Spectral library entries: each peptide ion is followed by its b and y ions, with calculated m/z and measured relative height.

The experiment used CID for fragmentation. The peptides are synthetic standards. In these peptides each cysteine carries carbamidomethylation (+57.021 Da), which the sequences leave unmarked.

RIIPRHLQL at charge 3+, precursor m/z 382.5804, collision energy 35
132.102 (I=10) y1
192.142 (I=1) b3++
260.160 (I=4) y2
270.192 (I=9) b2
318.719 (I=6) b5++
373.245 (I=76) y3
382.232 (I=1) y6++
383.277 (I=1) b3
387.248 (I=19) b6++
438.774 (I=1) y7++
443.790 (I=49) b7++
480.329 (I=1) b4
507.820 (I=100) b8++
510.303 (I=2) y4
636.430 (I=2) b5
666.405 (I=1) y5
763.457 (I=1) y6
773.489 (I=1) b6
876.541 (I=1) y7
886.573 (I=1) b7

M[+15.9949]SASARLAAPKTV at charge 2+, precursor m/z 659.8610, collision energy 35
219.134 (I=2) y2
235.075 (I=1) b2
306.112 (I=2) b3
347.229 (I=2) y3
350.224 (I=1) y7++
367.187 (I=1) b7++
393.144 (I=1) b4
428.274 (I=1) y8++
438.224 (I=1) b9++
444.282 (I=24) y4
464.181 (I=1) b5
486.750 (I=3) b10++
507.309 (I=1) y10++
515.319 (I=6) y5
542.827 (I=2) y11++
550.798 (I=5) b11++
586.343 (I=2) y12++
586.356 (I=2) y6
601.322 (I=50) b12++
620.282 (I=2) b6
699.440 (I=1) y7
733.366 (I=2) b7
804.403 (I=20) b8
855.541 (I=1) y8
875.440 (I=100) b9
926.578 (I=2) y9
972.493 (I=1) b10
1013.610 (I=5) y10
1084.647 (I=1) y11
1100.588 (I=8) b11
1171.679 (I=1) y12
1201.636 (I=1) b12

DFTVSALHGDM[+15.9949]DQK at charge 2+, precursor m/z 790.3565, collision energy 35
263.103 (I=5) b2
275.171 (I=21) y2
364.150 (I=14) b3
390.198 (I=4) y3
423.674 (I=3) y7++
436.219 (I=1) b8++
463.219 (I=3) b4
480.216 (I=1) y8++
522.243 (I=2) b10++
537.234 (I=28) y4
550.251 (I=5) b5
559.251 (I=16) y10++
608.785 (I=19) y11++
621.288 (I=10) b6
652.261 (I=9) y5
653.274 (I=3) b12++
659.309 (I=31) y12++
709.282 (I=81) y6
717.304 (I=7) b13++
732.843 (I=48) y13++
734.372 (I=14) b7
846.341 (I=100) y7
871.431 (I=49) b8
928.452 (I=9) b9
959.425 (I=49) y8
1030.462 (I=29) y9
1043.479 (I=44) b10
1117.494 (I=69) y10
1190.515 (I=10) b11
1216.563 (I=11) y11
1305.542 (I=98) b12
1317.610 (I=3) y12
1433.600 (I=16) b13

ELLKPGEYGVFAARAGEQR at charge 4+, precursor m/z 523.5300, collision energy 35
175.119 (I=1) y1
243.134 (I=2) b2
245.124 (I=1) y4++
263.144 (I=1) y7+++
280.643 (I=1) y5++
286.823 (I=1) y8+++
291.186 (I=1) b5++
303.178 (I=2) y2
319.697 (I=1) b6++
335.846 (I=38) y9+++
356.218 (I=1) b3
358.694 (I=1) y6++
368.868 (I=10) y10+++
384.219 (I=1) b7++
387.876 (I=7) y11+++
394.212 (I=15) y7++
429.731 (I=31) y8++
432.220 (I=1) y3
442.230 (I=22) y12+++
465.750 (I=1) b8++
484.313 (I=1) b4
485.244 (I=20) y13+++
489.242 (I=1) y4
494.261 (I=1) b9++
503.265 (I=100) y9++
504.251 (I=77) y14+++
511.280 (I=1) b14+++
534.959 (I=17) b15+++
543.795 (I=1) b10++
552.799 (I=19) y10++
553.967 (I=3) b16+++
560.279 (I=2) y5
579.301 (I=50) y16+++
581.310 (I=46) y11++
581.366 (I=46) b5
596.981 (I=1) b17+++
616.995 (I=10) y17+++
617.329 (I=20) b11++
638.387 (I=1) b6
639.667 (I=1) b18+++
652.848 (I=1) b12++
654.690 (I=1) y18+++
662.841 (I=15) y12++
688.366 (I=1) b13++
716.380 (I=1) y6
767.430 (I=1) b7
787.417 (I=1) y7
804.400 (I=1) y15++
830.446 (I=1) b16++
924.989 (I=1) y17++
930.493 (I=1) b8
958.997 (I=1) b18++
981.531 (I=1) y18++
987.515 (I=1) b9
1086.583 (I=1) b10

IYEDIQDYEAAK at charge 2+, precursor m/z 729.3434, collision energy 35
218.150 (I=1) y2
277.155 (I=22) b2
289.187 (I=6) y3
406.197 (I=9) b3
412.693 (I=1) y7++
418.230 (I=10) y4
469.235 (I=1) y8++
521.224 (I=23) b4
526.748 (I=1) y9++
581.293 (I=16) y5
591.270 (I=8) y10++
634.308 (I=31) b5
672.801 (I=24) y11++
696.320 (I=39) y6
762.367 (I=15) b6
824.378 (I=92) y7
877.394 (I=9) b7
937.463 (I=24) y8
1040.457 (I=6) b8
1052.490 (I=58) y9
1169.500 (I=8) b9
1181.532 (I=100) y10
1240.537 (I=6) b10
1311.574 (I=12) b11
1344.595 (I=6) y11

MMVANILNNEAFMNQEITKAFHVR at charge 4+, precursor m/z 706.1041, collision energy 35
210.455 (I=1) y5+++
253.154 (I=4) y6+++
263.088 (I=17) b2
274.187 (I=2) y2
279.661 (I=2) y4++
286.836 (I=1) y7+++
315.180 (I=1) y5++
362.157 (I=13) b3
367.545 (I=2) y9+++
379.227 (I=2) y6++
410.231 (I=1) y10+++
411.246 (I=4) y3
433.194 (I=8) b4
448.246 (I=6) y11+++
486.293 (I=4) y8++
491.926 (I=5) y12+++
540.949 (I=18) y13+++
547.237 (I=11) b5
550.814 (I=6) y9++
558.315 (I=10) y4
564.628 (I=19) y14+++
607.642 (I=15) y15+++
614.844 (I=16) y10++
629.352 (I=6) y5
660.321 (I=34) b6
671.865 (I=40) y11++
683.671 (I=28) y17+++
721.365 (I=71) y18+++
737.385 (I=47) y12++
757.447 (I=6) y6
759.060 (I=21) y19+++
773.405 (I=10) b7
797.074 (I=42) y20+++
810.919 (I=100) y13++
846.438 (I=94) y14++
850.076 (I=3) b22+++
858.494 (I=6) y7
883.099 (I=3) b23+++
887.448 (I=6) b8
910.959 (I=25) y15++
967.981 (I=27) y16++
971.578 (I=5) y8
1001.491 (I=4) b9
1025.002 (I=33) y17++
1081.544 (I=18) y18++
1100.621 (I=1) y9
1130.533 (I=7) b10
1132.547 (I=2) b20++
1138.086 (I=2) y19++
1201.570 (I=8) b11
1228.680 (I=1) y10
1230.626 (I=1) y21++
1274.611 (I=1) b22++
1348.639 (I=1) b12
1479.679 (I=1) b13

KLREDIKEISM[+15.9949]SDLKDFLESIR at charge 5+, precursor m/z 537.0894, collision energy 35
175.119 (I=9) y1
176.448 (I=1) b4+++
188.121 (I=1) y3++
242.186 (I=2) b2
252.485 (I=1) b6+++
252.642 (I=1) y4++
264.169 (I=2) b4++
288.203 (I=7) y2
295.184 (I=1) b7+++
309.184 (I=4) y5++
321.682 (I=4) b5++
336.522 (I=1) y8+++
338.198 (I=2) b8+++
374.217 (I=3) y9+++
375.235 (I=56) y3
378.224 (I=3) b6++
382.719 (I=2) y6++
398.287 (I=1) b3
404.903 (I=3) b10+++
412.559 (I=2) y10+++
440.232 (I=3) y7++
442.272 (I=12) b7++
453.915 (I=6) b11+++
482.926 (I=7) b12+++
490.582 (I=4) y12+++
504.278 (I=100) y4
504.280 (I=100) y8++
521.268 (I=77) b13+++
557.287 (I=3) y14+++
560.822 (I=23) y9++
563.335 (I=11) b9++
600.301 (I=4) y15+++
601.661 (I=4) b15+++
606.851 (I=7) b10++
617.362 (I=15) y5
618.335 (I=17) y10++
640.003 (I=24) b16+++
642.357 (I=13) b5
661.851 (I=42) y11++
680.369 (I=17) b11++
680.694 (I=17) y17+++
689.026 (I=24) b17+++
726.721 (I=31) b18+++
735.369 (I=4) y12++
755.441 (I=6) b6
764.430 (I=9) y6
769.735 (I=5) b19+++
778.885 (I=2) y13++
781.398 (I=10) b13++
814.084 (I=2) y20+++
835.427 (I=1) y14++
836.440 (I=1) b21+++
837.940 (I=16) b14++
879.457 (I=7) y7
883.536 (I=1) b7
899.948 (I=1) y15++
901.988 (I=4) b15++
959.501 (I=2) b16++
1007.552 (I=1) y8
1012.579 (I=1) b8
1020.538 (I=1) y17++
1089.577 (I=1) b18++
1125.663 (I=1) b9
1197.615 (I=1) b20++
1674.873 (I=1) b14